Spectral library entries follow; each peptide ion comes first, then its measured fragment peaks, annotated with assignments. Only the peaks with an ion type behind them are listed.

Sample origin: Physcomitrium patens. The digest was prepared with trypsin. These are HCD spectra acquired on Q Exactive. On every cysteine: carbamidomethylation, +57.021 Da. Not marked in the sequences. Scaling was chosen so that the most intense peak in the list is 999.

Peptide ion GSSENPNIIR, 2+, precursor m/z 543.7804
145.062, 213 b2
175.119, 204 y1
214.082, 190 b3-H2O
288.203, 271 y2
306.695, 268 y5(2+)
612.385, 999 y5
726.424, 529 y6
942.491, 164 y8
How sure: high

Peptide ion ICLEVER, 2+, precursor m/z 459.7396
102.055, 96 imm(E)
133.043, 83 imm(C(cam))
175.119, 410 y1
246.127, 226 a2
274.122, 316 b2
386.204, 59 y3-NH3
403.229, 160 y3
532.273, 345 y4
645.357, 999 y5
805.389, 694 y6
How sure: high